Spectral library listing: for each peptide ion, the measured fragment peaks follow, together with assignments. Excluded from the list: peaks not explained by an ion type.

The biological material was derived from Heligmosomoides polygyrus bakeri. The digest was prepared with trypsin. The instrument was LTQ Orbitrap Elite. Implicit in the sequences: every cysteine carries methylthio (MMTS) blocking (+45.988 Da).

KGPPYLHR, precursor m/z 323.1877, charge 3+
[110.0703, 189] "immonium H"
[127.0858, 434] "int. GP-CO"
[136.0750, 745] "immonium Y"
[155.0809, 303] "int. GP"
[169.0970, 114] "b2-NH3"
[175.1185, 581] "y1"
[186.1235, 40] "b2"
[266.1500, 97] "b3-NH3"
[283.1765, 129] "b3"
[295.1507, 90] "y2-NH3"
[312.1779, 999] "y2"
[317.5099, 316] "precursor-NH3³⁺"
[343.1932, 209] "y5²⁺"
[363.2029, 266] "b4-NH3"
[380.2289, 178] "b4"
[391.7192, 326] "y6²⁺"
[415.1973, 59] "int. GPPY"
[420.2299, 174] "y7²⁺"
[425.2625, 803] "y3"
[526.2665, 174] "b5-NH3"
[543.2937, 223] "b5"
[588.3267, 308] "y4"
[685.3789, 978] "y5"
Probability correct: 0.99

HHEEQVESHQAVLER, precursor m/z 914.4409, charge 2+
[110.0702, 70] "immonium H"
[175.1186, 84] "y1"
[247.1301, 56] "a2"
[275.1251, 442] "b2"
[304.1617, 27] "y2"
[386.1570, 92] "b3-H2O"
[404.1681, 91] "b3"
[417.2460, 65] "y3"
[533.2113, 73] "b4"
[587.3519, 39] "y5"
[661.2698, 63] "b5"
[715.4114, 46] "y6"
[760.3382, 79] "b6"
[777.3830, 76] "y13²⁺"
[827.3870, 23] "b14²⁺"
[836.9001, 61] "y14-H2O²⁺"
[845.9133, 999] "y14²⁺"
[852.4723, 49] "y7"
[889.3818, 70] "b7"
[905.4343, 523] "precursor-H2O²⁺"
[939.5029, 111] "y8"
[1068.5438, 133] "y9"
[1113.4641, 20] "b9"
[1167.6099, 84] "y10"
[1295.6716, 72] "y11"
[1411.6282, 33] "b12"
[1424.7131, 127] "y12"
[1553.7552, 277] "y13"
Probability correct: 0.99

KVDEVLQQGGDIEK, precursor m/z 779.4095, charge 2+
[129.1013, 999] "y1-H2O"
[147.1122, 360] "y1"
[200.1757, 72] "a2"
[228.1704, 222] "b2"
[258.1447, 202] "y2-H2O"
[276.1552, 354] "y2"
[389.2396, 269] "y3"
[571.3096, 496] "b5"
[618.3095, 474] "y6"
[684.3944, 410] "b6"
[746.3688, 370] "y7"
[770.8994, 880] "precursor-NH3²⁺"
[812.4526, 301] "b7"
[874.4265, 514] "y8"
[987.5107, 911] "y9"
[1086.5782, 373] "y10"
[1169.5829, 427] "b11"
[1215.6221, 321] "y11"
[1282.6638, 247] "b12"
[1330.6478, 978] "y12"
[1411.7068, 264] "b13"
[1429.7192, 351] "y13"
Probability correct: 0.99

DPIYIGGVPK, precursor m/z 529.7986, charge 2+
[129.1009, 371] "y1-H2O"
[136.0751, 204] "immonium Y"
[147.1105, 233] "y1"
[211.1436, 95] "int. PI"
[213.0885, 532] "b2"
[228.1334, 44] "int. IGG"
[244.1613, 999] "y2"
[254.1495, 19] "int. GVP"
[277.1536, 85] "int. IY"
[326.1713, 432] "b3"
[343.2333, 35] "y3"
[457.2775, 349] "y5"
[472.2855, 192] "y9²⁺"
[489.2399, 209] "b4"
[570.3602, 481] "y6"
[733.4243, 998] "y7"
[846.5087, 291] "y8"
Probability correct: 0.99

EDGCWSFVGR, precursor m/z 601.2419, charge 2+
[102.0545, 65] "a1"
[120.0803, 65] "immonium F"
[159.0913, 396] "immonium W"
[217.0835, 105] "a2"
[227.0676, 233] "b2-H2O"
[232.1406, 307] "y2"
[235.1077, 127] "int. SF"
[245.0795, 118] "b2"
[274.1018, 22] "a3"
[284.0882, 97] "b3-H2O"
[302.0984, 110] "b3"
[308.0886, 22] "int. CW-CO"
[314.1821, 24] "y3-NH3"
[331.2066, 215] "y3"
[336.0843, 19] "int. CW"
[367.6836, 67] "y6-NH3²⁺"
[376.1992, 35] "y6²⁺"
[423.1013, 53] "a4"
[433.0855, 80] "b4-H2O"
[451.0965, 32] "b4"
[478.2786, 350] "y4"
[565.3106, 999] "y5"
[619.1666, 63] "b5-H2O"
[751.3907, 632] "y6"
[900.3874, 112] "y7"
[957.4085, 334] "y8"
[1072.4341, 85] "y9"
Probability correct: 0.99